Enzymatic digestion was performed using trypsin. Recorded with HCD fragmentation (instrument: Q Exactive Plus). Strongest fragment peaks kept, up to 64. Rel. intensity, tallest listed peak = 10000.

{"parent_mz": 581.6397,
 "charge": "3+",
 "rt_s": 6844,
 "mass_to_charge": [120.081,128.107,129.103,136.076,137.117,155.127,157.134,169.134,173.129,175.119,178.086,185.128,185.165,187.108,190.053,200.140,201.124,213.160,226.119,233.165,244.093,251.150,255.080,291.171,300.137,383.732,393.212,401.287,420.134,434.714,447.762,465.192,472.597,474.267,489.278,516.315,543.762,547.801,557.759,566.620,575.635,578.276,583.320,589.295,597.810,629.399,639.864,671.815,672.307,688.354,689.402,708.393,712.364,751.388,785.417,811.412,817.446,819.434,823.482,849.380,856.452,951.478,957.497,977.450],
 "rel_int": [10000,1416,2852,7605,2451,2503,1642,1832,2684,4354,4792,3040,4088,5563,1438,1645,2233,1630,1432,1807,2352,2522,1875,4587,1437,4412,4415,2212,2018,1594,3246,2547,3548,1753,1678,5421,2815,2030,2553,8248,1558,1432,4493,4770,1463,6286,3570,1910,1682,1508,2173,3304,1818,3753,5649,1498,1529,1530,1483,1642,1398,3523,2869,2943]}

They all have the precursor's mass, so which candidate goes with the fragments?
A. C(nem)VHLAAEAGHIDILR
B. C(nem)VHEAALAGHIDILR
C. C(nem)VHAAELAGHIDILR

Selected: A, C(nem)VHLAAEAGHIDILR. Matched b and y ions: 16 for A, 14 for B and 14 for C.

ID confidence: 0.99
Labelled peaks:
y(5): 629.399
y(4): 516.315
y(11)^2+: 583.320
y(6)^2+: 383.732
y(1): 175.119
y(12)^2+: 639.864
y(13)^3+: 472.597
y(13)^2+: 708.393
y(8)^2+: 447.762
b(9): 977.450
b(10)^2+: 557.759
b(3): 465.192
y(3): 401.287
y(10)^2+: 547.801
b(12)^2+: 671.815
parent-H2O^3+: 575.635
y(7): 823.482
a(2): 300.137
b(4): 578.276